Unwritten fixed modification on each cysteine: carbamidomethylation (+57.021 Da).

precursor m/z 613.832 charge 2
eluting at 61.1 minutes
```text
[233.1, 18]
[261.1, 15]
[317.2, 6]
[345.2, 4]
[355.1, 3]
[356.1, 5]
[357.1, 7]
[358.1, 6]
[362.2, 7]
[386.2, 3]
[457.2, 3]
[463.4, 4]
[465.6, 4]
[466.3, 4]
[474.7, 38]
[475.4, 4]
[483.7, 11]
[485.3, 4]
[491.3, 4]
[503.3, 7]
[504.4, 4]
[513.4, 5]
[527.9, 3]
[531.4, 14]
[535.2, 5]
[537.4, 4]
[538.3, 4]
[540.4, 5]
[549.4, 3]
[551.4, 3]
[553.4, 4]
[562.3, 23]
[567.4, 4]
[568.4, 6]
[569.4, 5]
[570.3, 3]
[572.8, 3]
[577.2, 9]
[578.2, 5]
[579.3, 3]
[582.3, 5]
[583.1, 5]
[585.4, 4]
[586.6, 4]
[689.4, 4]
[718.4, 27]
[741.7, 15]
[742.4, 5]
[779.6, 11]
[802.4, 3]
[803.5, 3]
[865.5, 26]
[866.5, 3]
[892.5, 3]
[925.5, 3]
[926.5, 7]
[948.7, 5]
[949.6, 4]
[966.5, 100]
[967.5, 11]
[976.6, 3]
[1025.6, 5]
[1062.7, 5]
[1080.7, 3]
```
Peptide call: FLTFNTWGLK (almost certain)
Modified residues: none
Chemical formula: C61H87N13O14
Calculated mass: 1225.6495 Da
Share of listed intensity explained: 57%
Taxon: Saccharomyces cerevisiae
Observed mass: 1225.649 Da
Residues whose order the peaks leave open: N5-T6
Assignments:
y3 317.2
y4 503.3
y6 718.4
y7 865.5
y8 966.5
y8^2 483.7
y9^2 540.4
b2 261.1
b3 362.2
b8 967.5
b9 1080.7
y4-H2O 485.3
y8-H2O^2 474.7
y9-H2O^2 531.4
b4-H2O 491.3
b7-H2O 892.5
a2 233.1
y7 M+1 866.5

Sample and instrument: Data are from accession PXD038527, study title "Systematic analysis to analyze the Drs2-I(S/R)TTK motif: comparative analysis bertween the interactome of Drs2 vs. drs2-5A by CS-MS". organism=Saccharomyces cerevisiae. The study examines which proteins bind the ISTTK motif in the N-terminal tail of the yeast flippase Drs2. GFP pull-downs after in vivo DSSO crosslinking compare the interactome of Drs2-GFP with that of the drs2-5A-GFP mutant (ISTTK replaced by AAAAA). Conditions of this sample: material: cells; treatment: DSSO crosslinking 2.5 mM; extract: GFP-Trap pull-down. Digestion enzyme: trypsin. Peptides were fragmented with CID and the spectra were recorded on LTQ Orbitrap Velos. MS2 resolution: low (0.5 m/z tolerance).